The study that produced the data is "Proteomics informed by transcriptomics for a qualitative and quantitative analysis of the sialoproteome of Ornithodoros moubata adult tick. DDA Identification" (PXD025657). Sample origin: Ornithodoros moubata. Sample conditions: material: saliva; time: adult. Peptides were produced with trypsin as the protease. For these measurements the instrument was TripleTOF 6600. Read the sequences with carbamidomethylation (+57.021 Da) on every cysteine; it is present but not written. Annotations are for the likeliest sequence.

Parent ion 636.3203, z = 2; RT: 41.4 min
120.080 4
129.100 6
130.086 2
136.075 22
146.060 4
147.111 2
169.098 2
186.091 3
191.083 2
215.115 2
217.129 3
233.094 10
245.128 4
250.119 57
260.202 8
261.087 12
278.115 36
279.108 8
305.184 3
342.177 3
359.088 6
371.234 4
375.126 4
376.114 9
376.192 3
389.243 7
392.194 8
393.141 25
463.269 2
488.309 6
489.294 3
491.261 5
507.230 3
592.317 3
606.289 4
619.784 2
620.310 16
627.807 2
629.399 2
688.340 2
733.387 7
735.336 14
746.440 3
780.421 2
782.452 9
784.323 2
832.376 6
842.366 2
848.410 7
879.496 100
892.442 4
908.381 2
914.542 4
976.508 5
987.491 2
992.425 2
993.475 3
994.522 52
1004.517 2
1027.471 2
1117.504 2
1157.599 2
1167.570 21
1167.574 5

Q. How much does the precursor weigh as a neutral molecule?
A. The value is 1270.626 Da, the product of (m/z − 1.00728) and 2.

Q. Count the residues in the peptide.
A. Number of residues: 10.

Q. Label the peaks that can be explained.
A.
m/z 120.08: immonium F
m/z 130.09: y1-NH3
m/z 136.08: immonium Y
m/z 147.11: y1
m/z 245.13: int. PF
m/z 250.12: a2
m/z 260.20: y2
m/z 261.09: b2-NH3
m/z 278.12: b2
m/z 371.23: y3-H2O
m/z 375.13: b3-H2O
m/z 376.11: b3-NH3
m/z 389.24: y3
m/z 393.14: b3
m/z 488.31: y4
m/z 620.31: int. PFFVE
m/z 627.81: parent-NH3^2+
m/z 782.45: y6
m/z 784.32: b6
m/z 879.50: y7
m/z 976.51: y8-H2O
m/z 994.52: y8
m/z 1157.60: y9

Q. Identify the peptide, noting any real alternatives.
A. NYDPFFVEIK (very strong)